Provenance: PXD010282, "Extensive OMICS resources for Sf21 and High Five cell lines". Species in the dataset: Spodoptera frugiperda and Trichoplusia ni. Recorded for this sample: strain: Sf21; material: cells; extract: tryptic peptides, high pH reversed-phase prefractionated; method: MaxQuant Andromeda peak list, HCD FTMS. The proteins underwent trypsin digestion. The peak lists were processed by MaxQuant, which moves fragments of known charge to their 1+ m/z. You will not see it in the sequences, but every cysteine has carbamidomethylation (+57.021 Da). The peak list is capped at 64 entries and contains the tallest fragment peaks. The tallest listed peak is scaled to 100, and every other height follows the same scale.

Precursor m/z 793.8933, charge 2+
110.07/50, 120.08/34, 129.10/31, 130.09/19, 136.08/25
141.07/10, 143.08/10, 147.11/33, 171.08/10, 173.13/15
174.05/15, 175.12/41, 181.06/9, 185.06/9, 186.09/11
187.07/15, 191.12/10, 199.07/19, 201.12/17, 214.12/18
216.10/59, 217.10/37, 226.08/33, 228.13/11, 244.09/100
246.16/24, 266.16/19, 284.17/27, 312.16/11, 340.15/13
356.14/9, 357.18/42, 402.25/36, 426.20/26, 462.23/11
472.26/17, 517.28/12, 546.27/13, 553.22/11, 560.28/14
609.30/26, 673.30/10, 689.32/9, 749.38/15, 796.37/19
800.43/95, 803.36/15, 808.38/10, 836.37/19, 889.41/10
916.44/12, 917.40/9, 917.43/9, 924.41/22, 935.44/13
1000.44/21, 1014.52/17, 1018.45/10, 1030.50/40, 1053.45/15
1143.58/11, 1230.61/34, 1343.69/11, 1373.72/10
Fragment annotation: y1 +K at 147.11 | y2 +H at 284.17 | y4 +FE at 560.28 | y5 +E at 689.32 | y6 +N at 803.36 | y8 +NL at 1030.50 | y9 +I at 1143.58 | y10 +S at 1230.61 | y11 +L at 1343.69 | b2 +NE at 244.09 | b3 +L at 357.18 | y1-H2O at 129.10 | y1-NH3 at 130.09 | y2-H2O at 266.16 | b2-H2O at 226.08 | b3-NH3 at 340.15 | b4-H2O at 426.20 | a2 at 216.10 | internal LS-CO at 173.13 | internal LS at 201.12 | internal IN at 228.13 | imm H at 110.07 | imm F at 120.08
Rank 1: NELSINLNEFEHK, 0.99
PTMs: none
Chemical formula: C69H107N19O24
Calculated monoisotopic mass: 1585.7736 Da
Mass error: -1.0 ppm
Intensity explained: 48%
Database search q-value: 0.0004
Protein's organism: Spodoptera frugiperda
Precursor neutral mass: 1585.772 Da
Order not shown by the fragments: N1-E2, N6-L7, F10-E11